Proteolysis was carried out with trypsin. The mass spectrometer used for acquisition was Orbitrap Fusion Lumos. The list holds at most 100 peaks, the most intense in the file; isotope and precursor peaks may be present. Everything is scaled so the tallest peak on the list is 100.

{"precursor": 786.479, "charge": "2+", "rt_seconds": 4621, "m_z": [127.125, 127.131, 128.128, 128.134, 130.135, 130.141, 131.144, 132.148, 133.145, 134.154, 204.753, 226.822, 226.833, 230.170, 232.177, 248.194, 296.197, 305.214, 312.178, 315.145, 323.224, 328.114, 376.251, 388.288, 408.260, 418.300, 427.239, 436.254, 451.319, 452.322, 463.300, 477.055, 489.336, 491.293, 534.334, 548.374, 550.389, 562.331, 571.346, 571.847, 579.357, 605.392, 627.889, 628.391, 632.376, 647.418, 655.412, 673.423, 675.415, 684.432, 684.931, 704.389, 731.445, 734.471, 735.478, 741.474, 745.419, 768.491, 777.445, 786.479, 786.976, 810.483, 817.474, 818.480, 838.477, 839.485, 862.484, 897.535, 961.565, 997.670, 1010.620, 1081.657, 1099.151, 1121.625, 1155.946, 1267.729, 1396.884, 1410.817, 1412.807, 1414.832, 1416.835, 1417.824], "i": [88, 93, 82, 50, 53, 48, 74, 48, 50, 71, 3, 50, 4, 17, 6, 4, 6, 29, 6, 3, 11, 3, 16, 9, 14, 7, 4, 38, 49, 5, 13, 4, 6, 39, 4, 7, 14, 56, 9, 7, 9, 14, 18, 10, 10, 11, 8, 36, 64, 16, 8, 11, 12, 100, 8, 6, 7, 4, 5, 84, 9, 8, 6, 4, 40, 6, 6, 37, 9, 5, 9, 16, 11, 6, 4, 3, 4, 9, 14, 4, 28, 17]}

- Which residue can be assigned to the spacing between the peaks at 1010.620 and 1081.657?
  Observed difference: 71.037. Matching residue: alanine (A). Residue mass: 71.037.

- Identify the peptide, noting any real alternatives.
  * [TMTpro]-WAIYPSVK[TMTpro]: 0.98

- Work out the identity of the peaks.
  451.319 is y1, 550.389 is y2, 734.471 is y4, 897.535 is y5, 1010.620 is y6, 1081.657 is y7, 491.293 is b1, 562.331 is b2, 675.415 is b3, 838.477 is b4, 1121.625 is b7, 463.300 is a1, 534.334 is a2, 647.418 is a3, 810.483 is a4, 786.479 is prec++, 305.214 is cleaved tag, 127.125 is reporter ion, 127.131 is reporter ion, 128.128 is reporter ion, 128.134 is reporter ion, 130.135 is reporter ion, 130.141 is reporter ion, 131.144 is reporter ion, 132.148 is reporter ion, 133.145 is reporter ion, 134.154 is reporter ion, 452.322 is y1 isotope, 735.478 is y4 isotope, 786.976 is prec++ isotope, 839.485 is b4 isotope

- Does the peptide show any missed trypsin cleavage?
  No site was missed.

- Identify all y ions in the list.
  y1, y2, y4, y5, y6 and y7.

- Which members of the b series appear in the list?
  b1, b2, b3, b4 and b7.